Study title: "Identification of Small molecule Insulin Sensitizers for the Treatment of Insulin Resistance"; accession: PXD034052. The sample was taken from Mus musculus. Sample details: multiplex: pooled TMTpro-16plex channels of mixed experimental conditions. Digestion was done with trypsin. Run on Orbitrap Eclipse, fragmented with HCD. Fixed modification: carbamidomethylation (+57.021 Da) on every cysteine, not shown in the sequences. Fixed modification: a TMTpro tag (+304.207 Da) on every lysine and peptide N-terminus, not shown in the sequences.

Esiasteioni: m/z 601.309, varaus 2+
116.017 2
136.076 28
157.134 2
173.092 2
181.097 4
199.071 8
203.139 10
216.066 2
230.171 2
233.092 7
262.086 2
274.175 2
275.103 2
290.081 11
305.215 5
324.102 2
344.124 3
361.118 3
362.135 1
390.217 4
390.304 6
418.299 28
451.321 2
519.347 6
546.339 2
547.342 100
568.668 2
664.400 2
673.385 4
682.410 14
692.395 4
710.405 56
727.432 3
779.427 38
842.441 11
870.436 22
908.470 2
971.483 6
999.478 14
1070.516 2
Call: LEYCEAL
Conf.: 98%
PTMs: only the fixed ones
Molecular formula: C47[13C]7H85N9[15N]2O17S
Bond coverage: 6 of 6
Taxon: Mus musculus
Specificity: one end was not made by the enzyme
Residues the ladder does not order: none
Matched peaks: {"136.076": "immonium Y", "203.139": "y(2)", "262.086": "int(CE-CO)", "290.081": "int(CE)", "305.215": "whole tag", "324.102": "int(YC)", "361.118": "int(CEA)", "390.304": "a(1)", "418.299": "b(1)", "519.347": "a(2)", "547.342": "b(2)", "682.410": "a(3)", "692.395": "b(3)-H2O", "710.405": "b(3)", "842.441": "a(4)", "870.436": "b(4)", "971.483": "a(5)", "999.478": "b(5)", "1070.516": "b(6)"}